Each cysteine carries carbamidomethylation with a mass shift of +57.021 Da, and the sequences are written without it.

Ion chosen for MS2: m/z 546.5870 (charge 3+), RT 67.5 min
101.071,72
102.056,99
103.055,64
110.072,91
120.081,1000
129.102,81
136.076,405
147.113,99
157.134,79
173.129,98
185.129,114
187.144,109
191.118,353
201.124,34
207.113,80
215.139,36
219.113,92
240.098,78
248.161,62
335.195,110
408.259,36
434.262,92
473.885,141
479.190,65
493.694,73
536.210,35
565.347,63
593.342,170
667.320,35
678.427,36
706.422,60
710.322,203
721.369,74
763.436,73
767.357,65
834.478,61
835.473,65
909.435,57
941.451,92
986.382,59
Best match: FAPEDHGYGTEVSTK [confident, 99%]
Mods: none | Calculated mass: 1636.7369 Da | Explained intensity: 66% | Backbone bonds with an ion: 7 of 14 | Source protein: ATP-dependent DNA/RNA helicase DHX36 (DHX36, Q9H2U1) | Precursor neutral mass: 1636.739 Da
Peak annotations:
101.071,72 [unknown]
102.056,99 [immonium E]
103.055,64 [unknown]
110.072,91 [immonium H]
120.081,1000 [immonium F]
129.102,81 [y1-H2O]
136.076,405 [immonium Y]
147.113,99 [y1]
157.134,79 [unknown]
173.129,98 [unknown]
185.129,114 [unknown]
187.144,109 [unknown]
191.118,353 [a2]
201.124,34 [unknown]
207.113,80 [unknown]
215.139,36 [unknown]
219.113,92 [b2]
240.098,78 [unknown]
248.161,62 [y2]
335.195,110 [y3]
408.259,36 [unknown]
434.262,92 [y4]
473.885,141 [y13+++]
479.190,65 [internal PEDH]
493.694,73 [unknown]
536.210,35 [internal PEDHG]
565.347,63 [unknown]
593.342,170 [unknown]
667.320,35 [unknown]
678.427,36 [unknown]
706.422,60 [unknown]
710.322,203 [y13++]
721.369,74 [y7]
763.436,73 [unknown]
767.357,65 [unknown]
834.478,61 [unknown]
835.473,65 [unknown]
909.435,57 [unknown]
941.451,92 [y9]
986.382,59 [unknown]

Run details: Origin (species): Homo sapiens. Conditions of this sample: material: cultured cells; method: SILAC triplex (light, medium, heavy), Q Exactive HCD DDA; mixed cell types: embryonic stem cells, embryonic stem cell-derived MSC, bone marrow-derived MSC; extract: nuclear protein fraction; fraction: 2. Fragmentation method: HCD.